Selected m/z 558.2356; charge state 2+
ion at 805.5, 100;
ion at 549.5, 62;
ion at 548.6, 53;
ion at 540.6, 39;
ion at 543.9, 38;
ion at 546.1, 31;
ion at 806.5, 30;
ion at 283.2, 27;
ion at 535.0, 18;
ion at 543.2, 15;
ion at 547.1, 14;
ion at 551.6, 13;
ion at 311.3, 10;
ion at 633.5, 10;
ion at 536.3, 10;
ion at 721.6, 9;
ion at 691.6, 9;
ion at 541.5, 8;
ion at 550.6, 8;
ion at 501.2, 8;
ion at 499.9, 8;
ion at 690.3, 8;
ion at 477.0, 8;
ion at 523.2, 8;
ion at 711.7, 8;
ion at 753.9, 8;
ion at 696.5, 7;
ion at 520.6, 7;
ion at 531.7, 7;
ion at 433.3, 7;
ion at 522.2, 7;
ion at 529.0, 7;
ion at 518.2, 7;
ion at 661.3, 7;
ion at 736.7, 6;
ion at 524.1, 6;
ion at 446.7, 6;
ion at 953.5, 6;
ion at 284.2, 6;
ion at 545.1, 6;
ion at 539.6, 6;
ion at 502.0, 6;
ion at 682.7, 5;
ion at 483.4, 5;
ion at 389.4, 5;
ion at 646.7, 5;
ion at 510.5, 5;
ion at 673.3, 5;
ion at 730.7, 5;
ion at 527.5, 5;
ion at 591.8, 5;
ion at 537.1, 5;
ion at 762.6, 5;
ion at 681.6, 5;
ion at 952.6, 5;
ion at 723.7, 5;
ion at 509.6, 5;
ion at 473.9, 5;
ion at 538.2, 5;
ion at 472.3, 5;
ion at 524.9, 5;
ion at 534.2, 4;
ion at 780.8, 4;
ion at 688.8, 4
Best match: YFGDDEVDR, probability 0.95
Elemental formula: C48H66N12O19
Matched intensity: 33%
Cleavages seen: 4 of 8
Precursor neutral mass: 1114.457 Da
Stretches of unproven order: G3-D4, D5-E6, V7-R9
Fragment matches: a2 283.2 | b2 311.3 | y3 389.4 | b4 483.4 | p-H2O²⁺ 549.5 | y5 633.5 | y7 805.5 | y7+i 806.5 | y8 952.6

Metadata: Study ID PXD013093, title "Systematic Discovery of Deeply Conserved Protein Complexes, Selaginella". This sample is of Selaginella moellendorffii origin. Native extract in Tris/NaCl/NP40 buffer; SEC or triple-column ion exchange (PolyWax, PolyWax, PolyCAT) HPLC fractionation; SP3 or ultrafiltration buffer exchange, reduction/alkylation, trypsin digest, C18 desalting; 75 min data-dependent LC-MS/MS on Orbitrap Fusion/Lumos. Experimental condition: run type: fraction series; material: green tissue; extract: native protein extract, size exclusion chromatography; fraction: SEC fraction 04. enzyme=trypsin. MS instrument: Orbitrap Fusion Lumos. Fragment m/z values are accurate only to about 0.5.